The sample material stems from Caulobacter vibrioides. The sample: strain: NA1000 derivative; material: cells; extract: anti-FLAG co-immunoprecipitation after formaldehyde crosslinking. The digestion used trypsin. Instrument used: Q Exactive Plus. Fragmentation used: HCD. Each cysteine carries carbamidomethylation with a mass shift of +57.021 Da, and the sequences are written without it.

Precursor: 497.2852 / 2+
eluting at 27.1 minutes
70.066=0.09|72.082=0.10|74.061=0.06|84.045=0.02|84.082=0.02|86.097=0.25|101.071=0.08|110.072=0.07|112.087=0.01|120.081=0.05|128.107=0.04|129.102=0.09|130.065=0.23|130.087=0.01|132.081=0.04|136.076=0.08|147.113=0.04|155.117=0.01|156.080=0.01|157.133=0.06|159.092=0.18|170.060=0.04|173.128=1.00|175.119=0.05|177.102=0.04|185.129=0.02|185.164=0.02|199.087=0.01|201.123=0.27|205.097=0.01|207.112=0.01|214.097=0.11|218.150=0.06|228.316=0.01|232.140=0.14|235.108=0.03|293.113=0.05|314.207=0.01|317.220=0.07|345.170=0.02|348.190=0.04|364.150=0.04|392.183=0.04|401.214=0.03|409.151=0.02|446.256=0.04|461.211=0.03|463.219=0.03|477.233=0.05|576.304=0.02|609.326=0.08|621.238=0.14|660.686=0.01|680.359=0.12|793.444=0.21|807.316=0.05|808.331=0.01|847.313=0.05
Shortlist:
#1 TVLAYEVAK - 0.99
PTMs: none
Molecular formula: C46H76N10O14
Share of listed intensity explained: 64%
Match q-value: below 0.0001
From protein: ATP-dependent protease subunit (CCNA_01522, A0A0H3C7K1)
Species: Caulobacter vibrioides
Order not shown by the fragments: T1-V2
Fragment ions: a2 (173.128); b2 (201.123); immonium L/I (86.097); y7 (793.444); y6 (680.359); immonium V (72.082); y1-H2O (129.102); y5 (609.326); immonium Y (136.076); y3 (317.220); y2 (218.150); a1 (74.061); int LA-CO (157.133); int LAYE (477.233); int YE (293.113); int AYE (364.150); int YEV (392.183); y4 (446.256); y1 (147.113); int LAY (348.190); int AYEV (463.219); int AY (235.108); immonium K-NH3 (84.082); int LA (185.129); immonium E-H2O (84.045); int AY-CO (207.112); b3 (314.207); y1-NH3 (130.087)